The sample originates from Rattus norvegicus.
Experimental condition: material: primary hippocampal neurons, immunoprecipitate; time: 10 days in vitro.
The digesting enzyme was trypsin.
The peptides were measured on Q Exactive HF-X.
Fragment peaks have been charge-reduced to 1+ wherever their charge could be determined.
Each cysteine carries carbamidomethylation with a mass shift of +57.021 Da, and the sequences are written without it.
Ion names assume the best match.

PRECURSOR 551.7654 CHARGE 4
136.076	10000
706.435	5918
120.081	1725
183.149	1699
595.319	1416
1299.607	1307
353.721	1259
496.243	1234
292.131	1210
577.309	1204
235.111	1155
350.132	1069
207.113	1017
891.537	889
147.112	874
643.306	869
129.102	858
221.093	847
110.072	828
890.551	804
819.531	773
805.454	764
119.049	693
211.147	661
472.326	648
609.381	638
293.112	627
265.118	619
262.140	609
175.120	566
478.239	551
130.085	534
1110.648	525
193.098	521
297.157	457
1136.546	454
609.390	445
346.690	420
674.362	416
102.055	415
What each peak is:
110.07  imm(H)
120.08  imm(F)
129.10  y1-H2O
130.09  y1-NH3
136.08  imm(Y)
147.11  y1
207.11  a2
235.11  b2
262.14  y2
350.13  b3
496.24  y4
643.31  y5
1299.61  b11
Top candidate: YADLSHNRLNDYVFSFDK [strong]
Modifications: none
Organism: Rattus norvegicus